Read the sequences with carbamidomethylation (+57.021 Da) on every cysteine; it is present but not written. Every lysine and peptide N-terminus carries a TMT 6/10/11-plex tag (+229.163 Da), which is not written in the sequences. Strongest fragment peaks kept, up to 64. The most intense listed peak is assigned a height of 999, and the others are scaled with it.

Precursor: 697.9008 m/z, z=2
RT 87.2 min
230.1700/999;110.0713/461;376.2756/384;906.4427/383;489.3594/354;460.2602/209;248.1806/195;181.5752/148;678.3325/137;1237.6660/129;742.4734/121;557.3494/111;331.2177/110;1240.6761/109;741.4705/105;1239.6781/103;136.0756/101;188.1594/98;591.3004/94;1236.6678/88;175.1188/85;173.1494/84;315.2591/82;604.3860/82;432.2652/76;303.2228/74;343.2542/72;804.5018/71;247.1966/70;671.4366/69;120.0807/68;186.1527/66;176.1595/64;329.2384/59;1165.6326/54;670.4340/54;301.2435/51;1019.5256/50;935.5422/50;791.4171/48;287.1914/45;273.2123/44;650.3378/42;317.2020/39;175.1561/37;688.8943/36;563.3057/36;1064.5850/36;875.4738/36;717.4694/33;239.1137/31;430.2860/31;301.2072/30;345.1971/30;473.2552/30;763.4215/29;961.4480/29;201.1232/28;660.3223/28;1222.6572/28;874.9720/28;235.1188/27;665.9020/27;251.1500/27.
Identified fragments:
- y1 +K, 376.2756
- y2 +L, 489.3594
- y3 +D, 604.3860
- y4 +L, 717.4694
- y5 +S, 804.5018
- y6 +M, 935.5422
- y7 +E, 1064.5850
- b1 +T, 331.2177
- b2 +E, 460.2602
- b3 +M, 591.3004
- b4 +S, 678.3325
- b5 +L, 791.4171
- b6 +D, 906.4427
- b7 +L, 1019.5256
- b4-H2O, 660.3223
- a1, 303.2228
- a2, 432.2652
- a3, 563.3057
- a4, 650.3378
- a5, 763.4215
- parent-H2O++, 688.8943
- tag ion, 230.1700
Candidates, best first:
1) TEMSLDLK (high, 99%)
Chemical formula: C55[13C]8H109N11[15N]2O19S
Calculated mass: 1393.7892 Da
Precursor mass error: -1.6 ppm
Matched intensity: 51%
Bond coverage: 7 of 7
Protein match: Transport and Golgi organization protein 1 homolog (Mia3, Q8BI84)
Organism: Mus musculus
Observed mass: 1393.787 Da

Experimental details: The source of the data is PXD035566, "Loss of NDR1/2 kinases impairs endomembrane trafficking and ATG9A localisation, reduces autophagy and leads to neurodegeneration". In terms of species, the sample is from Mus musculus. Sample conditions: strain: C57BL/6J background; material: hippocampus; time: postnatal day 20; extract: total proteome (phospho-enrichment flow-through), high-pH reversed-phase fraction; tmt mix: 5 control and 5 Ndr1/2 double knockout hippocampi; fraction: high-pH fraction 4. Digestion was done with trypsin. Acquisition details: instrument Orbitrap Eclipse, fragmentation HCD.